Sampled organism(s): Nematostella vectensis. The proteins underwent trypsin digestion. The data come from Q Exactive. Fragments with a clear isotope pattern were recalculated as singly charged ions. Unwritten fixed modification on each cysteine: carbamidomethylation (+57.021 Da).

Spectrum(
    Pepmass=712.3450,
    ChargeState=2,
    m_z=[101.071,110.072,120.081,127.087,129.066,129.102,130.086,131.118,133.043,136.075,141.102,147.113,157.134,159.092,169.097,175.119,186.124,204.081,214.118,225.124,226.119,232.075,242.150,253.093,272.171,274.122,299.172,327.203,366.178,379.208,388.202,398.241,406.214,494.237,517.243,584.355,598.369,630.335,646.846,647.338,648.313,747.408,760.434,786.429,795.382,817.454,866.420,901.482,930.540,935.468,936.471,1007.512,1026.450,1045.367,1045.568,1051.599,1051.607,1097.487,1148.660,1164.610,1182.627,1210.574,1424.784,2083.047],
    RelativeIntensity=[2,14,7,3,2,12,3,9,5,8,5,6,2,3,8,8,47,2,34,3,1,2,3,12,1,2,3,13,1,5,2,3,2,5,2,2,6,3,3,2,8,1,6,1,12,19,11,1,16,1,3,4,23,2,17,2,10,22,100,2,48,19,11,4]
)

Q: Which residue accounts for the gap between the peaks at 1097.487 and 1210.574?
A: Gap: 113.087 | Match: leucine or isoleucine (L/I) | Residue mass: 113.084

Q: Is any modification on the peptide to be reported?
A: No modifications to list.

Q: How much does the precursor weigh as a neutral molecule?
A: 1422.675 Da, where the mass equals 2 times (m/z − 1.00728).

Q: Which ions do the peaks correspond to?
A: Q immonium = 101.071 | F immonium = 120.081 | y1-H2O = 129.102 | y1-NH3 = 130.086 | C(cam) immonium = 133.043 | y1 = 147.113 | a2 = 186.124 | b2 = 214.118 | b3 = 327.203 | y3-H2O = 388.202 | b4 = 398.241 | y3 = 406.214 | y4-NH3 = 517.243 | y5 = 648.313 | y6 = 795.382 | y7 = 866.420 | y8 = 1026.450 | y9 = 1097.487 | y10 = 1210.574

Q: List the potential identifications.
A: NVLACAFNQQMK
Conf.: 99%
Lower-ranked matches: none